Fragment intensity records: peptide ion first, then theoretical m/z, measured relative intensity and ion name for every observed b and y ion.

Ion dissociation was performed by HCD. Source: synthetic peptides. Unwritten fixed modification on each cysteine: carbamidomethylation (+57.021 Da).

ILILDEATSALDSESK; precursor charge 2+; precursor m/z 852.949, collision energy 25
(147.113 2) y1,
(227.175 100) b2,
(234.145 8) y2,
(340.259 69) b3,
(363.187 3) y3,
(450.219 14) y4,
(453.344 14) b4,
(565.246 19) y5,
(568.370 11) b5,
(678.330 17) y6,
(683.323 5) y13^2,
(697.413 9) b6,
(739.865 26) y14^2,
(749.368 21) y7,
(768.450 10) b7,
(796.407 5) y15^2,
(836.400 37) y8,
(869.498 6) b8,
(937.447 50) y9,
(956.530 2) b9,
(1008.484 40) y10,
(1027.567 3) b10,
(1137.527 29) y11,
(1140.651 2) b11,
(1252.554 76) y12,
(1255.678 2) b12,
(1365.638 66) y13,
(1478.722 28) y14,
(1591.806 1) y15

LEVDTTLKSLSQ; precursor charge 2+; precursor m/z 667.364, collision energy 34
(147.076 62) y1,
(234.108 33) y2,
(243.134 100) b2,
(342.202 3) b3,
(434.225 3) y4,
(562.320 18) y5,
(659.325 2) b6,
(675.404 10) y6,
(776.451 9) y7,
(877.499 9) y8,
(987.536 3) b9,
(992.526 10) y9,
(1091.594 8) y10

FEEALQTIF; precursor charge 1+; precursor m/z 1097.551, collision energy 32
(166.086 4) y1,
(277.118 90) b2,
(279.170 7) y2,
(406.161 87) b3,
(477.198 100) b4,
(508.277 3) y4,
(590.282 41) b5,
(718.341 10) b6,
(819.388 13) b7,
(932.472 2) b8

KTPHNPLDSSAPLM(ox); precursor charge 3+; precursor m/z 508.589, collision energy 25
(166.053 100) y1,
(230.150 2) b2,
(279.137 12) y2,
(289.656 3) b5^2,
(338.182 1) b6^2,
(376.190 57) y3,
(394.724 6) b7^2,
(447.227 2) y4,
(452.238 5) b8^2,
(464.262 2) b4,
(495.754 3) b9^2,
(539.270 10) b10^2,
(574.788 65) b11^2,
(578.305 4) b5,
(623.315 46) b12^2,
(679.857 50) b13^2,
(903.468 1) b8,
(1148.569 7) b11

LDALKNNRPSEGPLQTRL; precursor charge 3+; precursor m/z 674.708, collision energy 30
(132.102 7) y1,
(229.118 39) b2,
(300.155 64) b3,
(413.239 7) b4,
(463.264 11) b8^2,
(619.828 4) b11^2,
(627.352 7) y11^2,
(648.339 7) b12^2,
(684.373 18) y12^2,
(727.446 4) y6,
(741.395 86) y13^2,
(784.468 11) y7,
(805.442 100) y14^2,
(861.984 29) y15^2,
(897.503 32) y16^2,
(955.016 25) y17^2,
(1097.595 7) y10

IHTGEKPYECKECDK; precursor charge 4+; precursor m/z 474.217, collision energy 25
(147.113 8) y1,
(251.150 37) b2,
(340.158 2) y5^2,
(352.198 4) b3,
(382.208 1) b7^2,
(409.219 1) b4,
(410.171 34) y9^3,
(420.173 19) y6^2,
(422.170 5) y3,
(448.552 2) b11^3,
(452.869 2) y10^3,
(491.566 3) b12^3,
(514.890 11) y12^3,
(528.261 4) b9^2,
(538.262 11) b5,
(548.573 100) y13^3,
(551.213 7) y4,
(566.226 8) y8^2,
(583.252 10) b14^3,
(594.259 46) y14^3,
(608.277 4) b10^2,
(614.752 44) y9^2,
(666.357 4) b6,
(678.800 3) y10^2,
(679.308 6) y5,
(771.832 5) y12^2,
(822.356 2) y13^2,
(839.339 3) y6,
(968.381 3) y7

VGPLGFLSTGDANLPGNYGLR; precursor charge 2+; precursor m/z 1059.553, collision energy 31
(175.119 7) y1,
(254.150 15) b3,
(288.203 2) y2,
(345.224 9) y3,
(367.234 4) b4,
(424.255 6) b5,
(508.288 6) y4,
(571.324 17) b6,
(595.302 1) y11^2,
(622.331 3) y5,
(679.352 6) y6,
(684.408 11) b7,
(771.440 2) b8,
(776.405 100) y7,
(889.489 17) y8,
(981.508 6) y19^2,
(1003.532 13) y9,
(1010.018 2) y20^2,
(1044.536 1) b11,
(1074.569 36) y10,
(1189.596 10) y11,
(1229.616 4) b13,
(1246.617 37) y12,
(1342.700 2) b14,
(1347.665 33) y13,
(1434.697 74) y14,
(1547.781 36) y15,
(1694.850 12) y16,
(1751.871 20) y17,
(1864.955 3) y18

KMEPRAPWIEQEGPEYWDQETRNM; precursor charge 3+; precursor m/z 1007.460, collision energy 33
(264.101 15) y2,
(389.185 21) b3,
(498.758 17) b8^2,
(521.250 50) y4,
(555.300 34) b9^2,
(619.821 50) b10^2,
(650.293 22) y5,
(683.850 25) b11^2,
(734.812 22) y11^2,
(776.882 23) b13^2,
(778.351 90) y6,
(889.930 29) b15^2,
(893.378 87) y7,
(996.508 41) b8,
(1079.458 100) y8,
(1109.592 35) b9,
(1238.635 53) b10,
(1242.521 62) y9,
(1316.598 46) y21^2,
(1446.639 19) y23^2,
(1468.616 60) y11,
(1495.736 33) b12,
(1525.638 76) y12,
(1552.758 32) b13

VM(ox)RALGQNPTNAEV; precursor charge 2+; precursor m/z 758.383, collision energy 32
(118.086 3) y1,
(247.129 6) y2,
(318.166 5) y3,
(386.710 3) b7^2,
(403.212 9) b3,
(432.209 3) y4,
(443.732 20) b8^2,
(474.249 10) b4,
(492.258 6) b9^2,
(533.257 1) y5,
(542.782 11) b10^2,
(587.333 32) b5,
(599.803 11) b11^2,
(630.309 29) y6,
(635.331 65) y12^2,
(644.355 8) b6,
(699.843 3) b13^2,
(744.352 3) y7,
(772.413 35) b7,
(886.456 100) b8,
(983.509 1) b9,
(1084.557 14) b10,
(1198.600 9) b11,
(1269.655 9) y12

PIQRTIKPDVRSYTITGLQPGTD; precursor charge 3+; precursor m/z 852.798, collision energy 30
(134.045 2) y1,
(235.092 14) y2,
(292.114 5) y3,
(389.167 98) y4,
(517.225 2) y5,
(709.436 1) b6,
(828.465 2) b14^2,
(837.531 2) b7,
(885.007 4) b15^2,
(935.531 4) b16^2,
(964.042 16) b17^2,
(1020.584 26) b18^2,
(1049.610 18) b9,
(1084.613 100) b19^2,
(1161.650 1) b21^2

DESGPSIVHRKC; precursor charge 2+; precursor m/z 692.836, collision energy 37
(179.048 10) y1,
(245.077 56) b2,
(307.143 13) y2,
(332.109 7) b3,
(389.130 6) b4,
(406.732 8) y6^2,
(450.248 9) y7^2,
(463.245 37) y3,
(486.183 2) b5,
(498.774 43) y8^2,
(527.285 29) y9^2,
(570.801 30) y10^2,
(573.215 3) b6,
(600.303 87) y4,
(603.815 5) b11^2,
(635.322 8) y11^2,
(686.299 1) b7,
(699.372 100) y5,
(812.456 30) y6,
(899.488 36) y7,
(922.427 2) b9,
(996.541 42) y8,
(1053.562 25) y9,
(1078.528 2) b10,
(1140.594 22) y10